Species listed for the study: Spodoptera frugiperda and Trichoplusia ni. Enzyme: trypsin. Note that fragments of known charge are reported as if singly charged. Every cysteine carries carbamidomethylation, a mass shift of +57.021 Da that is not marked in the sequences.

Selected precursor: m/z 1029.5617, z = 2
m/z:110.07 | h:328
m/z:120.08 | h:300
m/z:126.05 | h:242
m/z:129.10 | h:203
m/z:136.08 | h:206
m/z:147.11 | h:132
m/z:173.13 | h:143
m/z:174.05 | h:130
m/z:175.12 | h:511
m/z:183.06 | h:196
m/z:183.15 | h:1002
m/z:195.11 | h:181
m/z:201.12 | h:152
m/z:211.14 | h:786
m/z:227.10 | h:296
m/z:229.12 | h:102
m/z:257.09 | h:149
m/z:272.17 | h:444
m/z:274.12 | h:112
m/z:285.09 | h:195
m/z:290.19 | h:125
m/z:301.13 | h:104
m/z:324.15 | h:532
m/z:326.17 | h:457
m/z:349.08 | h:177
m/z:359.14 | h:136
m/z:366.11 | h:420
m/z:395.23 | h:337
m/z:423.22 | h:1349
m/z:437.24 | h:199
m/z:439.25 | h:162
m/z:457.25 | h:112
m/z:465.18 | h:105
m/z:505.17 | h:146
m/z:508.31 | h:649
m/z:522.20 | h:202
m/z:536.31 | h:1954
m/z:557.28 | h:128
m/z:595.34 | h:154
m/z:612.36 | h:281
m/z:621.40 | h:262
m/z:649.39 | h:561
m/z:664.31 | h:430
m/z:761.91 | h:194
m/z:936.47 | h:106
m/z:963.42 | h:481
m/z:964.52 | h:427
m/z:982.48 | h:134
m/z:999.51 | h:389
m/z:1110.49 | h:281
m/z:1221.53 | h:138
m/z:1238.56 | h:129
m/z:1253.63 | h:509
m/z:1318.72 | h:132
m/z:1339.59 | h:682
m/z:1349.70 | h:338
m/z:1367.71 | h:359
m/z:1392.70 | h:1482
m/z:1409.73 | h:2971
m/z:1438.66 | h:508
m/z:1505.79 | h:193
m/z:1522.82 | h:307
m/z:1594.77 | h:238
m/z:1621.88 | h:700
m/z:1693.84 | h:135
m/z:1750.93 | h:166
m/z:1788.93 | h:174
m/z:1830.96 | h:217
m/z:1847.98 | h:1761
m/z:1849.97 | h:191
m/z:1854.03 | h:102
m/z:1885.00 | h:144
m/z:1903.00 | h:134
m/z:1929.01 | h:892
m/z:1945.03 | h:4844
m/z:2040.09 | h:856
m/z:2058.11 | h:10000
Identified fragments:
ion	m/z
y1 +R	175.12
y2 +P	272.17
y5 +PSR	612.36
y8 +NCL	999.51
y12	1409.73
y13 +I	1522.82
y13(2+)	761.91
y14 +V	1621.88
y15 +E	1750.93
y16 +P	1847.98
y17 +P	1945.03
b2 +IP	211.14
b4 +PE	437.24
b5 +V	536.31
b6 +I	649.39
y5-17	595.34
y8-17	982.48
y12-17	1392.70
y13-17	1505.79
y16-17	1830.96
b3-18	290.19
a2	183.15
a5	508.31
a6	621.40
p	2058.11
internal PP	195.11
internal EV-28	201.12
internal PE	227.10
internal EV	229.12
internal PPE	324.15
internal PEV	326.17
internal PPEV	423.22
internal PEVI	439.25
Suggested sequence: IPPEVIPALENCLPSRPR
Confidence: secure, 99%
Not ruled out: none found
Modifications: only the fixed ones | Molecular formula: C91H152N26O26S | Precursor mass error: -0.2 ppm | Matched intensity: 74% | Bonds covered: 10 of 17 | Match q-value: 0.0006